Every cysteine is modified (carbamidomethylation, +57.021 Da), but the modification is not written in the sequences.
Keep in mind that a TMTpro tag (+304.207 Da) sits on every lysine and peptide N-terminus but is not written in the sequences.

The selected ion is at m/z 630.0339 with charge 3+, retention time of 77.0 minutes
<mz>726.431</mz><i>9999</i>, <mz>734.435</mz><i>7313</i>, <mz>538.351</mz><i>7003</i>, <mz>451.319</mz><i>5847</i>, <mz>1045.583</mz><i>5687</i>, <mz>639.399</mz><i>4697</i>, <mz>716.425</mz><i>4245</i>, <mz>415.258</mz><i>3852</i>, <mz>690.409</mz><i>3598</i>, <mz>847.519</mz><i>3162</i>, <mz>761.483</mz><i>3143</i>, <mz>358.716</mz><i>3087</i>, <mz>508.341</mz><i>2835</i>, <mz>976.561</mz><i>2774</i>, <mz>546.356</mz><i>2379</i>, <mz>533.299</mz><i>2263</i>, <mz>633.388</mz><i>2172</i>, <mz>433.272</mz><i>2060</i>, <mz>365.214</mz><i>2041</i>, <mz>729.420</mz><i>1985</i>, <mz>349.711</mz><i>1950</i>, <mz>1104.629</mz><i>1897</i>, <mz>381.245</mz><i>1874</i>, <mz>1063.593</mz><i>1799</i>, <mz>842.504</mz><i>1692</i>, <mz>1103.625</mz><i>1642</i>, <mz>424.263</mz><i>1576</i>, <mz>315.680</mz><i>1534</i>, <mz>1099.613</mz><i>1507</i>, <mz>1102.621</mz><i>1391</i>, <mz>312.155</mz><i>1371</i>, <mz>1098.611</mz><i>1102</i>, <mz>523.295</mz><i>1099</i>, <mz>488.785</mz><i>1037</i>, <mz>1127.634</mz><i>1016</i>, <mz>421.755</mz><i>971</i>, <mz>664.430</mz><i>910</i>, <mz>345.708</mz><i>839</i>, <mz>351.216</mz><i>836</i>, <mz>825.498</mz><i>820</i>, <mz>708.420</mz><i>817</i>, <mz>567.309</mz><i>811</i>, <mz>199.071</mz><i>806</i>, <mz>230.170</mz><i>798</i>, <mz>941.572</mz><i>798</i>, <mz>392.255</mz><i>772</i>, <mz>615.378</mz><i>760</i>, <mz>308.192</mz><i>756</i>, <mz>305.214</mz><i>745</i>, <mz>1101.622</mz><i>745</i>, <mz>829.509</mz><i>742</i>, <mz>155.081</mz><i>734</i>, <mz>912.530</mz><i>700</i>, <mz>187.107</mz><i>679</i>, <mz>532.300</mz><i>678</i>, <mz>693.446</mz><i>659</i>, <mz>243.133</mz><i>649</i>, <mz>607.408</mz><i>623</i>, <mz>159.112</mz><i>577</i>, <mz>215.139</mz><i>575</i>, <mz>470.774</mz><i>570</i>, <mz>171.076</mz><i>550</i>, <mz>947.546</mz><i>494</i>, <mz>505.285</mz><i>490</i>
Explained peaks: 451.319 = y1 +K, 538.351 = y2 +S, 639.399 = y3 +T, 726.431 = y4 +S, 825.498 = y5 +V, 912.530 = y6 +S, 433.272 = b1 +Q, 546.356 = b2 +I, 633.388 = b3 +S, 734.435 = b4 +T, 847.519 = b5 +L, 976.561 = b6 +E, 1063.593 = b7 +S, 708.420 = y4-18, 615.378 = b3-18, 716.425 = b4-18, 829.509 = b5-18, 1045.583 = b7-18, 159.112 = int. SV-28, 187.107 = int. SV, 215.139 = int. TL, 243.133 = int. LE, 305.214 = tag ion
Possible sequences:
1) QISTLESVSTSK - firm
Formula: C69[13C]14H144N16[15N]4O28 | Theoretical neutral mass: 1887.0810 Da | Precursor error: -0.6 ppm | Protein match: E3 UFM1-protein ligase 1 (UFL1, O94874) | Position in protein: 403-414 | Organism: Homo sapiens | Neutral mass: 1887.080 Da | Order not fixed by the main ion series: none

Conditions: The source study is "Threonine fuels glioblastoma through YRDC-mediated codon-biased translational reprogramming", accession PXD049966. Source species: Homo sapiens. Experimental condition: strain: GSC456; material: glioblastoma stem cells; health: glioblastoma; fraction: 04. Enzyme: trypsin. Which instrument and fragmentation? Orbitrap Fusion Lumos and HCD.